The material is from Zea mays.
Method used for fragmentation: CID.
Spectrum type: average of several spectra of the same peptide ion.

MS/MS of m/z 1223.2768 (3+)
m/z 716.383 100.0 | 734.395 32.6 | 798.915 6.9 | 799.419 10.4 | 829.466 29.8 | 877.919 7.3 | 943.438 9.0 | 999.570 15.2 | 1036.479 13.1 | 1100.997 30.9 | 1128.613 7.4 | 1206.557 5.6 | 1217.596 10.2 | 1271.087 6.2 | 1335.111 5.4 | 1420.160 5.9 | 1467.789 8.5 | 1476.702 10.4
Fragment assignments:
716.383 → y6
734.395 → y13(2+)
798.915 → y14(2+)
799.419 → y14(2+) M+1
829.466 → y7
877.919 → b17(2+)
943.438 → b18(2+)
999.570 → y9
1036.479 → b19(2+)
1100.997 → b20(2+)
1128.613 → y10
1217.596 → prec-NH3(3+)
1335.111 → b24(2+)
1420.160 → b26(2+)
1467.789 → y13
1476.702 → b27(2+)
Best candidate: IVGLHQNTTTGSTDITDMWEPLEEGLLPLETTR
P(correct): 0.90
Modifications: none; Molecular formula: C159H255N41O56S; Explained intensity: 96%; Bonds covered: 8 of 32; Order taken from the database: I1-D17, P21-E23, G25-L26, P28-R33